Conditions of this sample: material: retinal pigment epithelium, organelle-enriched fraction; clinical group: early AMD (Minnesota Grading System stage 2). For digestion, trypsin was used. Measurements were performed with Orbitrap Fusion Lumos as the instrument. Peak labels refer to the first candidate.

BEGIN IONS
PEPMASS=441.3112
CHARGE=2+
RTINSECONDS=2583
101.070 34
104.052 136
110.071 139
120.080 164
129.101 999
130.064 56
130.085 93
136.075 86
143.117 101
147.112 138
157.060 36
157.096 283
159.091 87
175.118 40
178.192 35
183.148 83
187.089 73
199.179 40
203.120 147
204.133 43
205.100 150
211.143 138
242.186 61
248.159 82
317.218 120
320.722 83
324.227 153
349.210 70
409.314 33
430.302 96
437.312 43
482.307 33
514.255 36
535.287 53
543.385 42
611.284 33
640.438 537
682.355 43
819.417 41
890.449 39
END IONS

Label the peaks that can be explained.
y1+	147.11
y2+	204.13
y3+	317.22
y4+	430.30
y5+	543.39
y6+	640.44
y6++	320.72
b2+	242.19
y1-H2O+	129.10
y1-NH3+	130.09
internal-PLI	324.23
internal-PLIL	437.31

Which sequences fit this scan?
LKPLILGK - secure, 99%
Apparently also in the isolation window: TMMVNC(+57.02)HAHFWTTK (4+), giving y2+ 248.16, y3+ 349.21, y4+ 535.29, y5+ 682.36, y6+ 819.42, y7+ 890.45